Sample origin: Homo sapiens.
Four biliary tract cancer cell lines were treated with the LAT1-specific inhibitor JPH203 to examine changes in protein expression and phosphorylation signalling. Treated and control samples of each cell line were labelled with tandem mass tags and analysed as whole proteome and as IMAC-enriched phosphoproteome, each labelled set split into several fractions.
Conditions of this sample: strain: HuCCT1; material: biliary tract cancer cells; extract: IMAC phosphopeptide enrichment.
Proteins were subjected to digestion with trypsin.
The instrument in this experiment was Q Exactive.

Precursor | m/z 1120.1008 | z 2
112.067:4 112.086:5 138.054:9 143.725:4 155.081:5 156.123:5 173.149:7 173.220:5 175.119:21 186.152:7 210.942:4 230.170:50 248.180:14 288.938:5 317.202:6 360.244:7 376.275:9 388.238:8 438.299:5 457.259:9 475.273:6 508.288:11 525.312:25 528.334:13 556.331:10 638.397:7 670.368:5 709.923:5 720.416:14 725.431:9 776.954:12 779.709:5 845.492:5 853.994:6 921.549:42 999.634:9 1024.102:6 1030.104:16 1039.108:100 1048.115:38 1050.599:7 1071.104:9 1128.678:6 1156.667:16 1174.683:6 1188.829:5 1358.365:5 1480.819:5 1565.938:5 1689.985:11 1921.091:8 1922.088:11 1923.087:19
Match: [TMT6plex]-SASVNK[TMT6plex]EPVS[Phospho]LPGIM[Oxidation]R
Probability correct: 80%
Other possibilities: [TMT6plex]-SAS[Phospho]VNK[TMT6plex]EPVSLPGIM[Oxidation]R, 15%
The doubt is over which residue is modified.
From protein: LIM domain only protein 7 (LMO7, Q8WWI1)
Taxon: Homo sapiens
Peak assignments for the first candidate: 112.086 (Imm-R-NH3), 175.119 (y1), 230.170 (intact tag), 317.202 (b1), 360.244 (a2), 388.238 (b2), 457.259 (b3-H2O), 475.273 (b3), 525.312 (y5-CH4SO), 556.331 (b4-H2O), 638.397 (y6-CH4SO), 670.368 (b5-H2O), 720.416 (b10-H3PO4++), 776.954 (b11-H3PO4++), 853.994 (b13-H3PO4++), 1071.104 (prec-H3PO4++), 1156.667 (b7-H2O), 1174.683 (b7)